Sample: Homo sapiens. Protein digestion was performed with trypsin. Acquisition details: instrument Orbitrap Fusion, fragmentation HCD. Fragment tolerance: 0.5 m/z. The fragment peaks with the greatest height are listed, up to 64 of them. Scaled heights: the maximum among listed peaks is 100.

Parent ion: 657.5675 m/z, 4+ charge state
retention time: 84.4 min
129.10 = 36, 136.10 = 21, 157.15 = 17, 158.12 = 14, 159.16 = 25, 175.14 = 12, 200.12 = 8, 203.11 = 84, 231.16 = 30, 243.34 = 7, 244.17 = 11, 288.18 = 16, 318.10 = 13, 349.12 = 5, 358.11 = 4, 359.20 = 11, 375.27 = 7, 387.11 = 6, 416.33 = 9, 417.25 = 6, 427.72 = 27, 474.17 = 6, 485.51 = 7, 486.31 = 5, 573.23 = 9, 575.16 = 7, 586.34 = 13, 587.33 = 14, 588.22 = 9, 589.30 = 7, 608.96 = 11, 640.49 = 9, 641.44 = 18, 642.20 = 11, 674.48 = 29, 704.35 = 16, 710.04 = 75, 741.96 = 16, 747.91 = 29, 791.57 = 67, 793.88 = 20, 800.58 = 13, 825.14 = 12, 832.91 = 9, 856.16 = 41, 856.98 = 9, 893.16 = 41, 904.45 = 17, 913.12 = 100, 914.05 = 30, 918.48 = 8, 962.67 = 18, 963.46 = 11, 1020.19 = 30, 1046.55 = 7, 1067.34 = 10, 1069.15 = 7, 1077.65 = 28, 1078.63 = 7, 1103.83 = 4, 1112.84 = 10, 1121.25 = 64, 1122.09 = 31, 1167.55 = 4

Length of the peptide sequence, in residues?
Peptide length = 23 residues.

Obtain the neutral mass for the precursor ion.
2626.241 Da, i.e. (m/z − 1.00728) × 4.

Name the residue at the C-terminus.
It is arginine (R).

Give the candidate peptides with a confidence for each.
MVGVSDDVNEYAMALRDTEDKLR
How sure: confident

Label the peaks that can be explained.
imm(Y): 136.10
y1-H2O: 157.15
y1: 175.14
a2: 203.11
b2: 231.16
y2 or b3: 288.18
a4: 359.20
b4: 387.11
y3: 416.33
b5: 474.17
y10²⁺ or y15³⁺: 608.96
y11²⁺: 674.48
b7: 704.35
y12²⁺: 710.04
b14²⁺: 741.96
y19³⁺: 747.91
y13²⁺: 791.57
y22³⁺: 832.91
y14²⁺: 856.16
y15²⁺: 913.12
y16²⁺: 962.67
y17²⁺: 1020.19
b10: 1046.55
y18²⁺: 1077.65
y19²⁺: 1121.25